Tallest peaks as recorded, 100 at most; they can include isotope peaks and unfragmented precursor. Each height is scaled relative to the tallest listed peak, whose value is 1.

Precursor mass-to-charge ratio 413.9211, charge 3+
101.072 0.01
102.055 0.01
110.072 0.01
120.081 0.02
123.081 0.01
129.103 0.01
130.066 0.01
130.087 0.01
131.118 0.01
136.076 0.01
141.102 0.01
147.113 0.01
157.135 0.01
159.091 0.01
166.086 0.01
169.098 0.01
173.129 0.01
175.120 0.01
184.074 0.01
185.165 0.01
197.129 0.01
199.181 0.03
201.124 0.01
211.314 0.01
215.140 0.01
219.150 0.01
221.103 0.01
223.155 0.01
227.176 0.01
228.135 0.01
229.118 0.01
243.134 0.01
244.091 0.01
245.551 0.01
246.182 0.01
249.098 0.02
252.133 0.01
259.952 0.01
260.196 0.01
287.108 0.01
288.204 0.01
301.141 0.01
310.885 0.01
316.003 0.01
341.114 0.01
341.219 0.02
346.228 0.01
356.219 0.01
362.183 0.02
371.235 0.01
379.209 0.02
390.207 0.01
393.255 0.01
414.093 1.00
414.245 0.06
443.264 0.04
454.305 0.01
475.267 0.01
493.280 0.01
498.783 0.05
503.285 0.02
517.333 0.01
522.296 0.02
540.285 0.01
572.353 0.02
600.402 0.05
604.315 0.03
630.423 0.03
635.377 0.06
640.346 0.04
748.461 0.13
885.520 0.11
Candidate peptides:
#1 LLQHLLEFVK | 99%
Mods: none
Calculated monoisotopic mass: 1238.7387 Da
Bond coverage: 8 of 9
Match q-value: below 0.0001
Protein: Non-specific serine/threonine protein kinase (BN1205_015350, B9Q562)
Observed mass: 1238.741 Da
Fragment assignments: 101.072 immonium Q | 102.055 immonium E | 110.072 immonium H | 120.081 immonium F | 129.103 y1-H2O | 130.087 y1-NH3 | 147.113 y1 | 197.129 y3++ | 199.181 a2 | 215.140 LE-CO internal | 227.176 b2 | 243.134 LE internal | 246.182 y2 | 356.219 LLE internal | 379.209 LQH internal | 390.207 LEF internal | 393.255 y3 | 443.264 y7++ | 475.267 b4-NH3 | 493.280 HLLE internal | 498.783 y8-NH3++ | 503.285 LLEF internal | 522.296 y4 | 635.377 y5 | 748.461 y6 | 885.520 y7

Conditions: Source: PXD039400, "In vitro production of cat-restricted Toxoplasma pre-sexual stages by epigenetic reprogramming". Species listed for the study: Homo sapiens and Toxoplasma gondii RH. Sample conditions: strain: RH AP2XII-1 mAID / AP2XI-2 mAID; material: infected human foreskin fibroblast cells; genotype: AP2XII-1 and AP2XI-2 conditional double knockdown (auxin-inducible degron); treatment: indole-3-acetic acid (AP2 depletion); time: 48 h; medium: DMEM with 10% fetal bovine serum. The peptides come from proteins digested with trypsin. Acquisition was done on Q Exactive HF.